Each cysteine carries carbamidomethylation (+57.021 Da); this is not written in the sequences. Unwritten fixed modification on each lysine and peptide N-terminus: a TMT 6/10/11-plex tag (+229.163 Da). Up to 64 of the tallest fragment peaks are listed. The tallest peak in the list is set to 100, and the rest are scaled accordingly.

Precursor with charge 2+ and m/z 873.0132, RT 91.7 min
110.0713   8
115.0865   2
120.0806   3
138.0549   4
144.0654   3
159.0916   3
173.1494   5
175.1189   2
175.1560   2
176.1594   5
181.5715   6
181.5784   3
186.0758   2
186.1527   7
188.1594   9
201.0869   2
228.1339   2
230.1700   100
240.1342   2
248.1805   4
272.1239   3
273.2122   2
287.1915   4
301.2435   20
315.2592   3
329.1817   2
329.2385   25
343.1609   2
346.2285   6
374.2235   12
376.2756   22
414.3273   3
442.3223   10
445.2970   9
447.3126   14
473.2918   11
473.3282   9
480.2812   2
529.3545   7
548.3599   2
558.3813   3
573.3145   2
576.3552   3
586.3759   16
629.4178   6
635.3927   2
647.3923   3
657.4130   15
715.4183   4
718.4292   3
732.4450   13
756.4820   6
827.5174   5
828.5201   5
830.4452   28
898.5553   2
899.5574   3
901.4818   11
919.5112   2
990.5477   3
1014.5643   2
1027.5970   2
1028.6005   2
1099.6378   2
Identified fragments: y1 +K (376.2756) | y2 +A (447.3126) | y3 +E (576.3552) | y4 +A (647.3923) | y5 +A (718.4292) | b1 +V (329.2385) | b2 +L (442.3223) | b3 +S (529.3545) | b4 +G (586.3759) | b5 +A (657.4130) | b6 +V (756.4820) | b7 +A (827.5174) | b8 +A (898.5553) | b9 +E (1027.5970) | y6-NH3 (830.4452) | y7-NH3 (901.4818) | a1 (301.2435) | a2 (414.3273) | a4 (558.3813) | a5 (629.4178) | AE internal (201.0869) | GAV internal (228.1339) | AAE internal (272.1239) | LSGA internal (329.1817) | AAEA internal (343.1609) | intact tag (230.1700) | b7+i (828.5201) | b9+i (1028.6005)
Best candidate: VLSGAVAAEAAEAK
Reliability: 99%
Modifications: only the fixed ones | Elemental formula: C71[13C]8H135N17[15N]2O24 | Calculated mass: 1744.0136 Da | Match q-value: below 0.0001 | Protein: Spliceosome associated factor 3, U4/U6 recycling protein (Sart3, Q9JLI8) | Position in protein: 38-51 | Order not fixed by the main ion series: none
Probably mixed in: GSVLEDAIPSTAK, charge 2, m/z 873.51; its peaks: b2 (374.2235) | b3 (473.2918) | y3 (548.3599) | y4 (635.3927) | b5 (715.4183) | y5 (732.4450) | b8 (1014.5643)

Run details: Organism: Mus musculus. Sample details: strain: C57BL/6J background; material: hippocampus; time: postnatal day 20; extract: total proteome (phospho-enrichment flow-through), high-pH reversed-phase fraction; tmt mix: 5 control and 5 Ndr1/2 double knockout hippocampi; fraction: high-pH fraction 4. Digestion protease: trypsin. Fragmentation: HCD; instrument: Orbitrap Eclipse.